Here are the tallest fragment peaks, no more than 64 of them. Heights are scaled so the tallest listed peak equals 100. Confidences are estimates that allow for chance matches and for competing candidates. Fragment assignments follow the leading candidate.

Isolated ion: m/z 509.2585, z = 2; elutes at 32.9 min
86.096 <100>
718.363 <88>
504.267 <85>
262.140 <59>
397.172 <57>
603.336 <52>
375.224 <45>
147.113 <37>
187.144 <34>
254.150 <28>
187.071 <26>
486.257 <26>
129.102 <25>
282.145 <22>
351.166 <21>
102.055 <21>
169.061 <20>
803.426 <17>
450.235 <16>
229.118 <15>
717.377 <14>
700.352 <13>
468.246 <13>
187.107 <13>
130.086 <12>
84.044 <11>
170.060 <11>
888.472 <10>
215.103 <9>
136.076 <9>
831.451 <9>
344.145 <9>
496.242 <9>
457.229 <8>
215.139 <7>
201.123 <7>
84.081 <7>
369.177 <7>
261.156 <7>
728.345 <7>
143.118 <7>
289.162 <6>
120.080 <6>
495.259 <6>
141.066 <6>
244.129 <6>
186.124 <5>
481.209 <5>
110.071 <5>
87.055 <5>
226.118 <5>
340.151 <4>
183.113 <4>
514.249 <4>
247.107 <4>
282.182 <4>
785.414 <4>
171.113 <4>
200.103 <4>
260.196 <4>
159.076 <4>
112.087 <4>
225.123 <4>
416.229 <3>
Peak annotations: 147.113: y_1, 262.140: y_2, 375.224: y_3, 504.267: y_4, 603.336: y_5, 718.363: y_6, 831.451: y_7, 416.229: y_7^2, 888.472: y_8, 187.071: b_2, 514.249: b_5, 129.102: y_1-H2O, 130.086: y_1-NH3, 244.129: y_2-H2O, 486.257: y_4-H2O, 700.352: y_6-H2O, 351.166: y_6-NH3^2, 169.061: b_2-H2O, 282.145: b_3-H2O, 397.172: b_4-H2O, 496.242: b_5-H2O, 102.055: a_1, 159.076: a_2, 143.118: internal-GL-CO, 171.113: internal-GL, 187.107: internal-N[Deamidated]V-CO, 201.123: internal-LN[Deamidated]-CO, 215.103: internal-N[Deamidated]V, 229.118: internal-LN[Deamidated], 344.145: internal-N[Deamidated]VE, 457.229: internal-LN[Deamidated]VE, 84.044: imm. E-H2O, 84.081: imm. K-NH3, 86.096: imm. L/I
Sequences that fit: {"EGLN[Deamidated]VELDK": 0.99}
PTMs: deamidation on N4
Calculated monoisotopic mass: 1016.5026 Da
Bonds covered: 8 of 8
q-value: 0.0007
From protein: succinate dehydrogenase (sdhA, A0A0S3UKA6)
Position in protein: 568-576
Precursor neutral mass: 1016.502 Da
Order taken from the database: none

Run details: The material is from Prevotella intermedia ATCC 25611 = DSM 20706. Experimental condition: strain: ATCC 25611. The protease here was trypsin. Data were collected on Orbitrap Fusion Lumos.